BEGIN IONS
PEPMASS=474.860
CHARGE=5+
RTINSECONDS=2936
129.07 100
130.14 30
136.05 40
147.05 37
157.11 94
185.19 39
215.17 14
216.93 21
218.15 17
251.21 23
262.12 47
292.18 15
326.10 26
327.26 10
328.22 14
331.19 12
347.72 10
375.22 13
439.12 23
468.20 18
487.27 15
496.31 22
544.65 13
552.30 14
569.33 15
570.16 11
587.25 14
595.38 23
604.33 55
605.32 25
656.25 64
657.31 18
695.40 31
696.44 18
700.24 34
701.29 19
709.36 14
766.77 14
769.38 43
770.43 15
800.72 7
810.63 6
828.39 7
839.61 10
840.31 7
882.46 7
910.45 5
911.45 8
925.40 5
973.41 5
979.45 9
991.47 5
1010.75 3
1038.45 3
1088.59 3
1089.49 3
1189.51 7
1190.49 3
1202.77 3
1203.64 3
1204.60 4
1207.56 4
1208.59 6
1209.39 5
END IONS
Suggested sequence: ALTDYKAELRDDPIISTHLAK
How sure: 0.99
Also possible: none
Monoisotopic mass: 2369.2591 Da; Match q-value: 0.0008
Peak labels:
y1-H2O	129.07
a2	157.11
y6	656.25
y7	769.38
immonium Y	136.05
b2	185.19
y1	147.05
y4	468.20
y6 iso1	657.31
y7 iso1	770.43
y5	569.33
y5-NH3	552.30
y3	331.19
y9	979.45
y8	882.46

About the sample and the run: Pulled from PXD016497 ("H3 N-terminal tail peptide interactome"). The material is from Xenopus laevis. Conditions of this sample: material: egg extract; extract: biotinylated H3.3 N-terminal tail peptide pull-down, streptavidin beads. The enzyme used for digestion was trypsin. Which instrument and fragmentation? Orbitrap Fusion and HCD. Expect fragment mass errors of up to 0.5 m/z.